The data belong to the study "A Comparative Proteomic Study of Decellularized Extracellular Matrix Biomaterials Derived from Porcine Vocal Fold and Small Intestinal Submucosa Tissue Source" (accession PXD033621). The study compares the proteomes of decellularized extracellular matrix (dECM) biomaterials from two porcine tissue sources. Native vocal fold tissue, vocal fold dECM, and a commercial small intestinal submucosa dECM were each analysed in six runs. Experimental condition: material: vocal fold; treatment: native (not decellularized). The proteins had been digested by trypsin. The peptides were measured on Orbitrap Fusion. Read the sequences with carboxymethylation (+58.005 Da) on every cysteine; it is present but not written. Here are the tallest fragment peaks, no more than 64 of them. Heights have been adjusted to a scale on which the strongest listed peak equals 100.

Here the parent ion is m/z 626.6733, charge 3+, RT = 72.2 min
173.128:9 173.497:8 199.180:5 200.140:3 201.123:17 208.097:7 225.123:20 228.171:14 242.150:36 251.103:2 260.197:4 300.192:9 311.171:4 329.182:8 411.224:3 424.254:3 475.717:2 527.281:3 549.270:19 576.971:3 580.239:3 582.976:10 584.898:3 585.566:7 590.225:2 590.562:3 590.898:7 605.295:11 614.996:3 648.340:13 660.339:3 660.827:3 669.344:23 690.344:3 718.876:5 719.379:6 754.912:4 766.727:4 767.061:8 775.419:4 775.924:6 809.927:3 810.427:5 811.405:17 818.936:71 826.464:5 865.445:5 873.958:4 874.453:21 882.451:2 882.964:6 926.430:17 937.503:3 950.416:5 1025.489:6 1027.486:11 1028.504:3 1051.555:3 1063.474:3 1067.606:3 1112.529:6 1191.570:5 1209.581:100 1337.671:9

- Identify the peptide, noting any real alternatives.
  LQSLVKPSVDYVCQLK (confidence 0.99)

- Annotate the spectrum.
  {"y10": 1209.58, "y14 2+": 818.94, "b2": 242.15, "y11 2+": 669.34, "y15-NH3 2+": 874.45, "b2-NH3": 225.12, "y4": 549.27, "int SL": 201.12, "y7": 926.43, "y6": 811.41, "int VK": 228.17, "y5": 648.34, "y10 2+": 605.30, "int SL-CO": 173.13, "y11": 1337.67, "int SLV": 300.19, "b3": 329.18, "y12 2+ isotope": 719.38, "y8": 1025.49, "y15 2+": 882.96, "y9": 1112.53, "y13 2+ isotope": 775.92, "y12 2+": 718.88, "y14-NH3 2+": 810.43, "y10-H2O": 1191.57, "y2": 260.20, "y13 2+": 775.42, "b3-H2O": 311.17, "y15-H2O 2+": 873.96, "y11-H2O 2+": 660.34, "b10": 1067.61, "y11-NH3 2+": 660.83, "b4-H2O": 424.25}

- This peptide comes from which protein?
  Glutathione S-transferase LANCL1 (LANCL1, A0A8D0MU85), residues 257 to 272.

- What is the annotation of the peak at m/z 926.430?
  The annotation at m/z 926.430 is y7, which stands for the last 7 residues (DYVCQLK), charge 1+.

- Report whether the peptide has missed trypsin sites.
  None present.